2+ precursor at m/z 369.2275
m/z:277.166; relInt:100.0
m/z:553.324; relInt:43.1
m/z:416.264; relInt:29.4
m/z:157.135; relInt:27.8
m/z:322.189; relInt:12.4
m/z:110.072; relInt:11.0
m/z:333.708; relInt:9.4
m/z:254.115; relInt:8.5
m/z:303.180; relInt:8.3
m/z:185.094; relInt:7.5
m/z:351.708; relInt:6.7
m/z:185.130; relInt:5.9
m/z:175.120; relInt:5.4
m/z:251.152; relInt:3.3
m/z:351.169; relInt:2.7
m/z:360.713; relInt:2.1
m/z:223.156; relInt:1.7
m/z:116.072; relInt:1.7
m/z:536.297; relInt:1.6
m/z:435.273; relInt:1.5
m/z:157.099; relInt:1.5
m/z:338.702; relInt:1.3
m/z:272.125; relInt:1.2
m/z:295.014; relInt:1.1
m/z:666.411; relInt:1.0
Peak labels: 175.120 y1, 303.180 y2, 416.264 y3, 553.324 y4, 277.166 y4++, 666.411 y5, 333.708 y5++, 185.130 b2, 322.189 b3, 435.273 b4, 536.297 y4-NH3, 157.135 a2, 360.713 parent-NH3++, 223.156 int(IH-CO), 251.152 int(IH), 110.072 imm H
Interpretation: AIHLQR
Match probability: 95%
PTMs: none
Calculated mass: 736.4344 Da
Explained intensity: 89%
Backbone bonds with an ion: 5 of 5
Order taken from the database: none

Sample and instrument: Sample source (organism): Homo sapiens. Precursor fragmentation: HCD.